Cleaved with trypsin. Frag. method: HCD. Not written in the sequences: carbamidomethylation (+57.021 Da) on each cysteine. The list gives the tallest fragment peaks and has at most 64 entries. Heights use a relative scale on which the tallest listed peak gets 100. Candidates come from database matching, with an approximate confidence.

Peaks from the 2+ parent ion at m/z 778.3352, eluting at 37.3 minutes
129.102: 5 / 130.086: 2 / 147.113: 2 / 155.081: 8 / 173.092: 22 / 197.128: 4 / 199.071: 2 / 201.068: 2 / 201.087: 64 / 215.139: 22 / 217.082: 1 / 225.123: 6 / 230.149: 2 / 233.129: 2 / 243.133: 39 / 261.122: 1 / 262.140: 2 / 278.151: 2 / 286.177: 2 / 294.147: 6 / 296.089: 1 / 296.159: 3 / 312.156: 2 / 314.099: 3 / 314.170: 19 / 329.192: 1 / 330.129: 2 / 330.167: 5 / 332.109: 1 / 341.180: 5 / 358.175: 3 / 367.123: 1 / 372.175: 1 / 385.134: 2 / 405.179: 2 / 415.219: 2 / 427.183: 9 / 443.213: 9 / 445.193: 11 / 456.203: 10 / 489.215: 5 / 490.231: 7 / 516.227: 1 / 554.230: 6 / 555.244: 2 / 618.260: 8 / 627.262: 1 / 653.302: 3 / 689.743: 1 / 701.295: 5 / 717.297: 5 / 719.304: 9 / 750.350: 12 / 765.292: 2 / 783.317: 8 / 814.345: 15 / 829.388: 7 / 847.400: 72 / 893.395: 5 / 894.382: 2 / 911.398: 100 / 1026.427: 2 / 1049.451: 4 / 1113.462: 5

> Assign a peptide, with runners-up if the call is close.
  AELESDPPYMEM(ox)K (prob. 0.95)

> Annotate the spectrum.
911.398 = y_7, 847.400 = y_7-CH4SO, 201.087 = b_2, 243.133 = int. EL, 173.092 = a_2, 215.139 = int. EL-CO, 314.170 = b_3, 814.345 = y_6, 750.350 = y_6-CH4SO, 445.193 = int. LESD, 456.203 = y_7++, 443.213 = b_4, 618.260 = int. PPYME, 490.231 = y_4-CH4SO, 225.123 = int. EL-H2O, 554.230 = y_4, 294.147 = y_2, 129.102 = y_1-H2O, 330.167 = int. LES, 717.297 = y_5, 1113.462 = y_9, 489.215 = int. PPYM, 893.395 = y_7-H2O, 296.159 = b_3-H2O, 358.175 = int. PPY, 314.099 = int. ESD-H2O, 199.071 = int. ES-H2O, 130.086 = y_1-NH3, 405.179 = y_3-H2O, 765.292 = int. PPYMEM(ox), 1026.427 = y_8, 415.219 = a_4, 312.156 = int. LES-H2O, 147.113 = y_1, 233.129 = int. PY-CO, 230.149 = y_2-CH4SO, 286.177 = a_3, 261.122 = int. PY, 332.109 = int. ESD, 627.262 = b_6-H2O, 372.175 = int. ELE, 217.082 = int. ES